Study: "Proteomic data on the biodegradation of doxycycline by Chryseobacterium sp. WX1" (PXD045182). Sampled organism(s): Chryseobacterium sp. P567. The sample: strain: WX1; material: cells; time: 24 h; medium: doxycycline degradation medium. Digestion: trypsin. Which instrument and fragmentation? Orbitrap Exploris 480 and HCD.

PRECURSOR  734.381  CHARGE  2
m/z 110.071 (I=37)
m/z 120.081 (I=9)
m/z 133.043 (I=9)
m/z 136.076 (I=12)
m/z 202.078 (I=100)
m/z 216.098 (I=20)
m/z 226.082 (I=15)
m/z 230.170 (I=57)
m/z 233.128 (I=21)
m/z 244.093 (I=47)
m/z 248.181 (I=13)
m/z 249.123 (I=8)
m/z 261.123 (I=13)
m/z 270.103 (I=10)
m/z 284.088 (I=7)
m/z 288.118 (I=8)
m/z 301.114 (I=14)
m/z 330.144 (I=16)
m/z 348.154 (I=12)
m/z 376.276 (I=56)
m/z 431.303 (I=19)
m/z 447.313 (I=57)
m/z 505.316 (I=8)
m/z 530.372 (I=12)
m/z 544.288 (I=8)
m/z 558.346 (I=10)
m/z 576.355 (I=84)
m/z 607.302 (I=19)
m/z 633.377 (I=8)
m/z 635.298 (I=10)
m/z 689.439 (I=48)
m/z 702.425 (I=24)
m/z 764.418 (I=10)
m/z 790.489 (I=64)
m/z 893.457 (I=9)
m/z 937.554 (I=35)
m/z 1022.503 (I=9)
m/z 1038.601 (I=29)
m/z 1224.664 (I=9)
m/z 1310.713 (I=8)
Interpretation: NEGETFTLEAK(+229.16) [0.99]
PTMs: a TMT 6/10/11-plex tag on K11
Formula: C61[13C]4H103N14[15N]O23
Backbone bonds with an ion: 9 of 10
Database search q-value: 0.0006
Protein match: Pirin family protein (EU348_15335, A0A411DQ38)
Order not fixed by the main ion series: N1-E2
Fragment assignments:
m/z 110.071 (I=37) unknown
m/z 120.081 (I=9) imm F
m/z 133.043 (I=9) unknown
m/z 136.076 (I=12) unknown
m/z 202.078 (I=100) unknown
m/z 216.098 (I=20) a2
m/z 226.082 (I=15) b2-H2O
m/z 230.170 (I=57) cleaved tag
m/z 233.128 (I=21) unknown
m/z 244.093 (I=47) b2
m/z 248.181 (I=13) unknown
m/z 249.123 (I=8) int TF
m/z 261.123 (I=13) unknown
m/z 270.103 (I=10) unknown
m/z 284.088 (I=7) b3-NH3
m/z 288.118 (I=8) int GET
m/z 301.114 (I=14) b3
m/z 330.144 (I=16) unknown
m/z 348.154 (I=12) unknown
m/z 376.276 (I=56) y1
m/z 431.303 (I=19) unknown
m/z 447.313 (I=57) y2
m/z 505.316 (I=8) unknown
m/z 530.372 (I=12) unknown
m/z 544.288 (I=8) unknown
m/z 558.346 (I=10) y3-H2O
m/z 576.355 (I=84) y3
m/z 607.302 (I=19) unknown
m/z 633.377 (I=8) unknown
m/z 635.298 (I=10) unknown
m/z 689.439 (I=48) y4
m/z 702.425 (I=24) unknown
m/z 764.418 (I=10) unknown
m/z 790.489 (I=64) y5
m/z 893.457 (I=9) unknown
m/z 937.554 (I=35) y6
m/z 1022.503 (I=9) unknown
m/z 1038.601 (I=29) y7
m/z 1224.664 (I=9) y9
m/z 1310.713 (I=8) unknown